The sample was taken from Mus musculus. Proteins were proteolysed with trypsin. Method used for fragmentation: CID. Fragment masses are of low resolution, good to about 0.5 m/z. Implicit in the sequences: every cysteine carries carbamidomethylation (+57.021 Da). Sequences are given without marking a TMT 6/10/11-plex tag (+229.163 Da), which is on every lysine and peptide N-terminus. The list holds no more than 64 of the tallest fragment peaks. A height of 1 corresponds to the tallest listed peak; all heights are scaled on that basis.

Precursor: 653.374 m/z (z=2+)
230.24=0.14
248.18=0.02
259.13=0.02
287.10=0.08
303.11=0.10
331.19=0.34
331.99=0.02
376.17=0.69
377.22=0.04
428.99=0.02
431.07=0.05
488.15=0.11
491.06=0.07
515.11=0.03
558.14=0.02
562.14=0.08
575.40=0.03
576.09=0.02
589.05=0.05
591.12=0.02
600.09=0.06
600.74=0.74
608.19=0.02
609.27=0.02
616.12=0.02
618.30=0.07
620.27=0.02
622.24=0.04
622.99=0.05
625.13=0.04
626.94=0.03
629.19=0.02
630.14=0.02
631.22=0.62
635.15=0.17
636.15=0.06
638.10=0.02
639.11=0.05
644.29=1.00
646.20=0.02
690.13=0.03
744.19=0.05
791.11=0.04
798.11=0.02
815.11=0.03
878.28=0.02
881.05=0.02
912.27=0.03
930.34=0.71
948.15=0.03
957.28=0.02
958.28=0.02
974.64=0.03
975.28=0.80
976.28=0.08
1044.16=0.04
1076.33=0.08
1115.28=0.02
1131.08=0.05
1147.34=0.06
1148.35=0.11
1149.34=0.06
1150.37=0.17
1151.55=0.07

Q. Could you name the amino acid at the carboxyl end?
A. Lysine [K].

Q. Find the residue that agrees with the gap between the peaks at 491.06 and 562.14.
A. A difference of 71.08 is observed; it matches alanine (A), residue mass 71.04.

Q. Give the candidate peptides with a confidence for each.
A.
1) TPSTQADK	almost certain

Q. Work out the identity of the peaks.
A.
644.29 → prec-H2O++
975.28 → y7+
930.34 → b7+
376.17 → y1+
331.19 → b1+
488.15 → y7++
303.11 → a1+
976.28 → y7+ iso1
562.14 → y3+
491.06 → y2+
744.19 → b5+
377.22 → y1+ iso1
815.11 → b6+
912.27 → b7-H2O+
515.11 → b3+
690.13 → y4+
957.28 → y7-H2O+

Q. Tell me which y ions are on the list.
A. y1, y2, y3, y4 and y7.

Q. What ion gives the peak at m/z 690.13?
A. m/z 690.13 is y4+: the last 4 residues (QADK), charge 1+.

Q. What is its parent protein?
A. TRIO and F-actin-binding protein (Triobp, Q99KW3), residues 510 to 517.